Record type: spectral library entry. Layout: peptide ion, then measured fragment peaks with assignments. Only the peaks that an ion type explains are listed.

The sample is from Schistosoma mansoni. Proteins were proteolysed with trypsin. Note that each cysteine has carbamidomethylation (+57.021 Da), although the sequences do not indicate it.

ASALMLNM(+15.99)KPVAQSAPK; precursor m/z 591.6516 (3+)
• picco 129.10: 601 (y1-H2O)
• picco 130.09: 168 (y1-NH3)
• picco 141.07: 143 (b2-H2O)
• picco 147.11: 290 (y1)
• picco 159.08: 258 (b2)
• picco 212.10: 406 (b3-H2O)
• picco 230.11: 167 (b3)
• picco 244.16: 579 (y2)
• picco 272.16: 118 (int SAL)
• picco 315.20: 116 (y3)
• picco 601.33: 176 (y6)
• picco 797.45: 999 (y8)
• picco 925.56: 169 (y9)
• picco 1122.62: 195 (y11-CH4SO)
• picco 1235.70: 154 (y12-CH4SO)
• picco 1299.71: 186 (y12)
• picco 1366.76: 208 (y13-CH4SO)
Chance of being right: 85%
Alternatives: ASALM(+15.99)LNMKPVAQSAPK [15%]

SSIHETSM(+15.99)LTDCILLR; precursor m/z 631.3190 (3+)
• picco 173.13: 195 (int SI-CO)
• picco 175.12: 310 (y1)
• picco 187.14: 75 (int LT-CO)
• picco 197.13: 62 (int LT-H2O)
• picco 201.12: 100 (int SI)
• picco 215.14: 312 (int LT)
• picco 267.11: 73 (int HE)
• picco 276.07: 67 (int DC)
• picco 288.20: 151 (y2)
• picco 401.29: 343 (y3)
• picco 425.21: 74 (b4)
• picco 514.37: 254 (y4)
• picco 554.26: 138 (b5)
• picco 637.29: 77 (b6-H2O)
• picco 655.30: 92 (b6)
• picco 674.40: 702 (y5)
• picco 724.32: 248 (b7-H2O)
• picco 742.34: 142 (b7)
• picco 789.43: 999 (y6)
• picco 871.36: 216 (b8-H2O)
• picco 889.37: 334 (b8)
• picco 890.47: 759 (y7)
• picco 1003.56: 191 (y8)
Chance of being right: 90%

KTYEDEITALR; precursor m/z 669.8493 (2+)
• picco 101.11: 75 (a1)
• picco 136.08: 79 (imm Y)
• picco 175.12: 144 (y1)
• picco 185.13: 36 (int AL)
• picco 212.14: 47 (b2-H2O)
• picco 213.12: 26 (b2-NH3)
• picco 230.15: 38 (b2)
• picco 237.12: 68 (int TY-CO)
• picco 265.12: 43 (int TY)
• picco 288.20: 20 (y2)
• picco 293.11: 23 (int YE)
• picco 359.24: 45 (y3)
• picco 460.29: 95 (y4)
• picco 522.26: 16 (b4)
• picco 573.37: 118 (y5)
• picco 684.40: 15 (y6-H2O)
• picco 702.41: 343 (y6)
• picco 817.44: 474 (y7)
• picco 928.47: 36 (y8-H2O)
• picco 946.48: 387 (y8)
• picco 1092.53: 16 (y9-NH3)
• picco 1109.55: 999 (y9)
• picco 1192.59: 117 (y10-H2O)
• picco 1210.59: 960 (y10)
Chance of being right: 99%

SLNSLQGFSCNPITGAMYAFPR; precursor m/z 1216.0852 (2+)
• picco 173.13: 53 (a2)
• picco 201.12: 75 (b2)
• picco 202.08: 83 (int NS)
• picco 255.15: 68 (y2-NH3)
• picco 272.17: 226 (y2)
• picco 315.17: 49 (b3)
• picco 384.19: 150 (b4-H2O)
• picco 402.20: 46 (b4)
• picco 419.24: 61 (y3)
• picco 490.28: 46 (y4)
• picco 497.27: 78 (b5-H2O)
• picco 653.34: 125 (y5)
• picco 784.38: 264 (y6)
• picco 912.44: 310 (y8)
• picco 1013.49: 521 (y9)
• picco 1223.62: 999 (y11)
• picco 1337.66: 266 (y12)
• picco 1497.69: 66 (y13)
• picco 1498.71: 96 (y13 isotope)
• picco 1584.74: 354 (y14)
• picco 1585.73: 388 (y14 isotope)
• picco 1731.79: 267 (y15)
• picco 1788.82: 968 (y16)
Chance of being right: 99%